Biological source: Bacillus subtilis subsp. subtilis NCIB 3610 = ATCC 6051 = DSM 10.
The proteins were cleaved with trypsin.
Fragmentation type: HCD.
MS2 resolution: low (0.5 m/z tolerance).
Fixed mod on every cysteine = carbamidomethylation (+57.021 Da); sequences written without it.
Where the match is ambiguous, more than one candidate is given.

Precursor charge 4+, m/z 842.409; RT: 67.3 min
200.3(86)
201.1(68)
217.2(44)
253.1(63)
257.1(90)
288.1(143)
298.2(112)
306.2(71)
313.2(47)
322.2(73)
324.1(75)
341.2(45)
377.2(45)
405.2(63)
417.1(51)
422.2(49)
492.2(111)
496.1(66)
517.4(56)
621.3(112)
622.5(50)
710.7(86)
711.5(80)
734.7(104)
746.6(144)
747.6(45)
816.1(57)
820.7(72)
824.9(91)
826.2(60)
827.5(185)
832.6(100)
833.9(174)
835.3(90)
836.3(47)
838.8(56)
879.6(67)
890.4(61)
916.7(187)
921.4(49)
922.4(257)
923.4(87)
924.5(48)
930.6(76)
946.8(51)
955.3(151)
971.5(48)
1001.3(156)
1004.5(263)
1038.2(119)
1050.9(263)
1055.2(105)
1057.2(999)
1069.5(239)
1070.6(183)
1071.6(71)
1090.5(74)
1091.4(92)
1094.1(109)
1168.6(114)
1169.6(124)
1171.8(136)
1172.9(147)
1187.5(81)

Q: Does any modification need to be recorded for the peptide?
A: No.

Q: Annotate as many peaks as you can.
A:
ion	m/z
y8	922.4
y9	1069.5
y9 M+1	1070.6
y13(2+)	746.6
y21(2+)	1171.8
y10	1168.6
y5	621.3
y4	492.2
y15(2+)	832.6
b21-NH3(2+) or b21-H2O(2+)	1091.4
y7	835.3
b3	257.1
y8 M+1	923.4
y2	322.2
y16(2+)	890.4
y7 M+1	836.3

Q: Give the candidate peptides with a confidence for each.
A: AQGTFVQGVHYASELDGDAHDVFSTLEAVFR
P(correct): 0.99
Also possible: nothing close

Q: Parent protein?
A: Putative HMP/thiamine-binding protein YkoF (ykoF, O34911), residues 142 to 172.

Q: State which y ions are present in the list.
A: y2, y4, y5, y7, y8, y9, y10, y13, y15, y16 and y21.

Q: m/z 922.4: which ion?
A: m/z 922.4 = y8; the last 8 residues (STLEAVFR), charge 1+.